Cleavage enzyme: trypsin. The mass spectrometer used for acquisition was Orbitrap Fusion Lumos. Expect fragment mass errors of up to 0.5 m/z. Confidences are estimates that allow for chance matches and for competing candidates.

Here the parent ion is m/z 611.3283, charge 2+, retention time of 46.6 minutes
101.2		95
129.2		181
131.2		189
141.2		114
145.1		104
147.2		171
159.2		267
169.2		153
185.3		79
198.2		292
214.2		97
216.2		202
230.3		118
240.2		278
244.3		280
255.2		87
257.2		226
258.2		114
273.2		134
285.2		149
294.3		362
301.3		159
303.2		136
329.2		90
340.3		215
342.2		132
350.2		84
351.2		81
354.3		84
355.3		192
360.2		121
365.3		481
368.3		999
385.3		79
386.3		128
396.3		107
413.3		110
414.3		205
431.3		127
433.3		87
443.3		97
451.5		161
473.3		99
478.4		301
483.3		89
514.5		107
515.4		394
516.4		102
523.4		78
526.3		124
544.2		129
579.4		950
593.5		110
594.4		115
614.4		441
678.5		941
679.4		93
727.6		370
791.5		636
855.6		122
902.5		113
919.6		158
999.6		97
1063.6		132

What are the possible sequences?
ASGSQLVTLAM[Oxidation]K
Match confidence: 0.99

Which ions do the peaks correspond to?
147.2,y1
294.3,y2
365.3,y3
478.4,y4
579.4,y5
678.5,y6
791.5,y7
396.3,y7^2+
919.6,y8
1063.6,y10
159.2,b2
216.2,b3
303.2,b4
431.3,b5
544.2,b6
129.2,y1-H2O
523.4,y10-H2O^2+
141.2,b2-H2O
198.2,b3-H2O
285.2,b4-H2O
413.3,b5-H2O
414.3,b5-NH3
526.3,b6-H2O
131.2,a2
679.4,y6 13C

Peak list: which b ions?
b2, b3, b4, b5 and b6.

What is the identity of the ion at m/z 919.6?
m/z 919.6 is labelled y8, which refers to the last 8 residues (QLVTLAMK), charge 1+.

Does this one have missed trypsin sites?
No missed cleavages.

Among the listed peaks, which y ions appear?
y1, y2, y3, y4, y5, y6, y7, y8 and y10.